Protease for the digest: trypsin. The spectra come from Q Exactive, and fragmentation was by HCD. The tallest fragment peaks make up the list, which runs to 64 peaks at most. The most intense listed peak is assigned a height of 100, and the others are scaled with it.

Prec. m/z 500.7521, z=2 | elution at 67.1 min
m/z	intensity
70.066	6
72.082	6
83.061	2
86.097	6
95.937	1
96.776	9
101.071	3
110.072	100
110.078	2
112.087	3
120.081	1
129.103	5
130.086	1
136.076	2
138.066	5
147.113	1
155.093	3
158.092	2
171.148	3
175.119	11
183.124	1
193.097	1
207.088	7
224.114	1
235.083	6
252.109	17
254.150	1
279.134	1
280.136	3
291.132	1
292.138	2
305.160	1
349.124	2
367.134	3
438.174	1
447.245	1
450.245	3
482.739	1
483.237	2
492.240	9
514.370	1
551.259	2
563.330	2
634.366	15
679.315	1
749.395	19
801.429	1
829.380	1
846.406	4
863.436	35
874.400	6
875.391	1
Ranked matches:
  HNDALQFR (prob. 99%)
Elemental formula: C43H65N15O13; Theoretical neutral mass: 999.4886 Da; Precursor mass error: +1.0 ppm; Backbone bonds with an ion: 7 of 7; Precursor neutral mass: 999.490 Da; Specificity: one end was not made by the enzyme; Order not shown by the fragments: none
Explained peaks:
70.066	6	unknown
72.082	6	unknown
83.061	2	unknown
86.097	6	imm. L/I
95.937	1	unknown
96.776	9	unknown
101.071	3	imm. Q
110.072	100	imm. H
110.078	2	unknown
112.087	3	imm. R-NH3
120.081	1	imm. F
129.103	5	unknown
130.086	1	unknown
136.076	2	unknown
138.066	5	unknown
147.113	1	unknown
155.093	3	unknown
158.092	2	y1-NH3
171.148	3	unknown
175.119	11	y1
183.124	1	unknown
193.097	1	unknown
207.088	7	unknown
224.114	1	a2
235.083	6	b2-NH3
252.109	17	b2
254.150	1	unknown
279.134	1	unknown
280.136	3	unknown
291.132	1	unknown
292.138	2	unknown
305.160	1	y2-NH3
349.124	2	b3-H2O
367.134	3	b3
438.174	1	b4
447.245	1	unknown
450.245	3	y3
482.739	1	unknown
483.237	2	unknown
492.240	9	parent-NH3^2+
514.370	1	unknown
551.259	2	b5
563.330	2	y4
634.366	15	y5
679.315	1	b6
749.395	19	y6
801.429	1	unknown
829.380	1	unknown
846.406	4	y7-NH3
863.436	35	y7
874.400	6	unknown
875.391	1	unknown